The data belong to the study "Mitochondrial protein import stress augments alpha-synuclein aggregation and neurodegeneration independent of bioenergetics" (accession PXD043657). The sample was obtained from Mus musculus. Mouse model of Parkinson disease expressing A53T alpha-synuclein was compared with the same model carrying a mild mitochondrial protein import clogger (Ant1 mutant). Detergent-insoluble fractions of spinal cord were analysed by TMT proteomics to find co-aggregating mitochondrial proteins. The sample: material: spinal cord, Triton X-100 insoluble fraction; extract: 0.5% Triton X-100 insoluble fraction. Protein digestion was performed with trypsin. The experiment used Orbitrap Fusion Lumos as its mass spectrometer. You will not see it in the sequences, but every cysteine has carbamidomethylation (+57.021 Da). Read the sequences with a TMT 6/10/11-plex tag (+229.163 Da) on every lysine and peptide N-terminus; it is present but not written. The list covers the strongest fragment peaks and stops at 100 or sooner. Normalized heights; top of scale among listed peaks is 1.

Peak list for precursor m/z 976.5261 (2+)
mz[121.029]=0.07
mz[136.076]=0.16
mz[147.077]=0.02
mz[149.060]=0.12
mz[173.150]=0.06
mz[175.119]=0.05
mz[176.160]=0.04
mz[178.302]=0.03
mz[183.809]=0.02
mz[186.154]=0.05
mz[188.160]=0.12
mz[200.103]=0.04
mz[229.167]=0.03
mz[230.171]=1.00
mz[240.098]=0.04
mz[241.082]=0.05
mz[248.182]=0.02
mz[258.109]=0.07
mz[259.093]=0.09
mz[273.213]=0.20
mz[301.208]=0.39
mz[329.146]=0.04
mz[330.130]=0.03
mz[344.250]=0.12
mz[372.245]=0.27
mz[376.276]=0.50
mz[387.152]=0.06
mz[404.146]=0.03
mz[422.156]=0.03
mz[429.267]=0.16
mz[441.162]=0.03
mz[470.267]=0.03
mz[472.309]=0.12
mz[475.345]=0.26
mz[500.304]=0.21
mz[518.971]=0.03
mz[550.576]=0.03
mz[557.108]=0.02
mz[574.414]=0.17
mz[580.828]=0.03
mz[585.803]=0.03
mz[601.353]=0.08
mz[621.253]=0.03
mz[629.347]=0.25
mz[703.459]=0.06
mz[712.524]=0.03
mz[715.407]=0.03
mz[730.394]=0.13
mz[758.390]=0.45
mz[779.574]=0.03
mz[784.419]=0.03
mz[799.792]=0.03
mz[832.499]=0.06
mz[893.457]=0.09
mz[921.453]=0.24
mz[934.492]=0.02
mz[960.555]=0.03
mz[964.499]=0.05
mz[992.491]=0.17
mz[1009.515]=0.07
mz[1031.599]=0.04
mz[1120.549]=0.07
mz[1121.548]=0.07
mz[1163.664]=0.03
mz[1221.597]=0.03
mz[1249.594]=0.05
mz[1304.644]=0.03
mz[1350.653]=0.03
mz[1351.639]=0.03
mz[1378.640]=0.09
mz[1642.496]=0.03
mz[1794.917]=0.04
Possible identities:
1. AAGAEEYAQQ[Deamidated]EVVK: 99%
Modifications: deamidation on Q10
Error: +3.7 ppm
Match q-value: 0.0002
From protein: 2',3'-cyclic-nucleotide 3'-phosphodiesterase (Cnp, P16330)
Residues: 261-274
Neutral mass: 1951.038 Da
Residues the ladder does not order: none
What each peak is:
imm(Y)	136.076
int. AQ	200.103
intact tag	230.171
int. EE-H2O	241.082
int. QQ[Deamidated]	258.109
int. EE	259.093
a1	273.213
b1	301.208
int. AQQ[Deamidated]	329.146
int. AEE	330.130
a2	344.250
b2	372.245
y1	376.276
int. QQ[Deamidated]E	387.152
int. EEY-H2O	404.146
int. EEY	422.156
b3	429.267
a4	472.309
y2	475.345
b4	500.304
y3	574.414
a5	601.353
b5	629.347
y4	703.459
a6	730.394
b6	758.390
y5	832.499
a7	893.457
b7	921.453
y6	960.555
a8	964.499
b8	992.491
y7	1031.599
b9	1120.549
b9 13C	1121.548
a10	1221.597
b10	1249.594
b11	1378.640